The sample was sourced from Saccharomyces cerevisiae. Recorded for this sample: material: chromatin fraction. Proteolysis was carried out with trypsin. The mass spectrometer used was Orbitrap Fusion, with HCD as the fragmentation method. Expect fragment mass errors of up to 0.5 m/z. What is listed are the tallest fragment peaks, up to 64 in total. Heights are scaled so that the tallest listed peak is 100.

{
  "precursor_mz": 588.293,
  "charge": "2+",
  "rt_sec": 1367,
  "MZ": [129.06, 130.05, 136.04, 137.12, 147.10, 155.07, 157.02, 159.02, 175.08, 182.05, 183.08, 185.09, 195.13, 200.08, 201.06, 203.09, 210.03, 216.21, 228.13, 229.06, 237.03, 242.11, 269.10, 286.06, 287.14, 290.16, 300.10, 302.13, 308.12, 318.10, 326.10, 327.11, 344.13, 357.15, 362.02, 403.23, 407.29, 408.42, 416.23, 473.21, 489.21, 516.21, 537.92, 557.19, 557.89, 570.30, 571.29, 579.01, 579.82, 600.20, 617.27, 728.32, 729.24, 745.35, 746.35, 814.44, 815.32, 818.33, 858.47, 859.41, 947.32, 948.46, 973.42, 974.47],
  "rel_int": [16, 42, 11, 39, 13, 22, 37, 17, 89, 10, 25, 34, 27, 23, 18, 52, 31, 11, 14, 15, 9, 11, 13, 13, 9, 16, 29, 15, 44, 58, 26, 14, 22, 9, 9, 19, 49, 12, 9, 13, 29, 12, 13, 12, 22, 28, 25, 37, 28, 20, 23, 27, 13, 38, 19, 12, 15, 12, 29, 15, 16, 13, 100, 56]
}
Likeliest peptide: TTDLQQYGNK(+8) (prob. 0.99)
Modifications: a heavy SILAC label on K10 | Elemental formula: C43[13C]6H78N12[15N]2O19 | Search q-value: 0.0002 | From protein: Uncharacterized mitochondrial membrane protein FMP10 (FMP10, P40098) | Protein positions: 201-210
Ion assignments:
- immonium Y, 136.04
- y(1)-H2O, 137.12
- y(1), 155.07
- a(2), 175.08
- b(2)-H2O, 185.09
- b(2), 203.09
- y(2), 269.10
- a(3), 290.16
- b(3)-H2O, 300.10
- y(3)-H2O, 308.12
- b(3), 318.10
- y(3), 326.10
- a(4), 403.23
- y(4), 489.21
- y(9)^2+, 537.92
- prec-H2O^2+, 579.01
- y(5), 617.27
- y(6)-NH3, 728.32
- y(6)-NH3 M+1, 729.24
- y(6), 745.35
- y(6) M+1, 746.35
- y(7), 858.47
- y(7) M+1, 859.41
- y(8), 973.42
- y(8) M+1, 974.47